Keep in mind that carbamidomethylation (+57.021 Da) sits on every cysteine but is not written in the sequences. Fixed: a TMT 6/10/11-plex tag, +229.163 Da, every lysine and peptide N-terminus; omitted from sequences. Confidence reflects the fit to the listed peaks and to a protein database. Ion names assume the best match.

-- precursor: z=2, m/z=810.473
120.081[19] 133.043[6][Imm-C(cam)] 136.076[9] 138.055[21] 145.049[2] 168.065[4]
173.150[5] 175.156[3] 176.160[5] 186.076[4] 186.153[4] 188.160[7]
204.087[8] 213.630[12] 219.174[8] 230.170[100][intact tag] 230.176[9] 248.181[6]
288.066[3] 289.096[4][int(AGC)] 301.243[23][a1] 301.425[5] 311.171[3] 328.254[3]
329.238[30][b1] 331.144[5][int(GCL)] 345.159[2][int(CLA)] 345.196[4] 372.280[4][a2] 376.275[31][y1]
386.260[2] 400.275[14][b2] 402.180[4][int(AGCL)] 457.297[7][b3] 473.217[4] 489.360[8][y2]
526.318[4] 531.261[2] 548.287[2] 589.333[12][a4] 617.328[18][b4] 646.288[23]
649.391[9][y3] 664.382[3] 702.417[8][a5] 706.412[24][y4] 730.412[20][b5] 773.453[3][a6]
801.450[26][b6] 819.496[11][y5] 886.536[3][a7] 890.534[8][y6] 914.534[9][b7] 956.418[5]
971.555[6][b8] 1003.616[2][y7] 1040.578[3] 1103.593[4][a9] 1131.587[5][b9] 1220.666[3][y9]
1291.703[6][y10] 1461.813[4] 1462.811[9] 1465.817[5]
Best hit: VAGCLALGCIK 99%
Formula: C65[13C]8H128N16[15N]2O18S2; Monoisotopic mass: 1618.9305 Da; Matched intensity: 66%; Bonds covered: 10 of 10; Precursor neutral mass: 1618.931 Da

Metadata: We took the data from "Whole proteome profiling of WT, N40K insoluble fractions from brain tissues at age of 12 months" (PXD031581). The sample under study is from Mus musculus. Recorded for this sample: run type: fraction series; material: hippocampus; time: 12 months of age; extract: RIPA-insoluble fraction (8 M urea, 2% SDS); tmt mix: wild type and N40K transgenic; fraction: 30. The digesting enzyme was trypsin. The spectra come from Q Exactive HF, and fragmentation was by HCD.